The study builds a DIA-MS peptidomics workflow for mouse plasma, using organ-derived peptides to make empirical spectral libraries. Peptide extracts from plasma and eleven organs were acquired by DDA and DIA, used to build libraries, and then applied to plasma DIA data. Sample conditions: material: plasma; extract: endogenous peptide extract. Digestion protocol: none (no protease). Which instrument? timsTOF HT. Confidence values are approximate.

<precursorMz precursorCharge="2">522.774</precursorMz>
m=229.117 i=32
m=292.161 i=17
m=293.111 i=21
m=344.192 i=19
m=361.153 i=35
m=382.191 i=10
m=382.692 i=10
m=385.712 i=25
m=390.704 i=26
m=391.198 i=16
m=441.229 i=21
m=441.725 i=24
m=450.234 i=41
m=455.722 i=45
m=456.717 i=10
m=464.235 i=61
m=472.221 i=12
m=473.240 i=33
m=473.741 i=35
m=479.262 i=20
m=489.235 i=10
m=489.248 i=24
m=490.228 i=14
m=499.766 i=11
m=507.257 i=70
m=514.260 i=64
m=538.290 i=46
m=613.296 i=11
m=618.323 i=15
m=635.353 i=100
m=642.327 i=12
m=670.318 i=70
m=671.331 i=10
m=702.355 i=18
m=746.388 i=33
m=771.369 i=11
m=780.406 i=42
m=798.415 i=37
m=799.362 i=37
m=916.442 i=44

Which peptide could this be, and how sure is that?
KGASYKYEV
Assignment confidence: 0.99
Not ruled out: nothing close

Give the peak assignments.
538.29 = y4; 916.44 = y8; 344.19 = b4; 507.26 = b5 +Y; 635.35 = b6 +K; 798.42 = b7 +Y; 464.24 = b8++ +E; 229.12 = y2-H2O; 489.25 = b5-H2O; 490.23 = b5-NH3; 618.32 = b6-NH3; 780.41 = b7-H2O; 390.70 = b7-H2O++; 391.20 = b7-NH3++; 455.72 = b8-NH3++; 479.26 = a5; 514.26 = p-NH3++; 293.11 = internal-YE; 450.23 = internal-ASYK

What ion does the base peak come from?
m/z 635.353: b6, the first 6 residues (KGASYK), charge 1+.

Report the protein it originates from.
BRISC and BRCA1-A complex member 1 (Babam1, Q3UI43), residues 278 to 286.

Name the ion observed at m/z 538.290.
m/z 538.290 is y4: the last 4 residues (KYEV), charge 1+.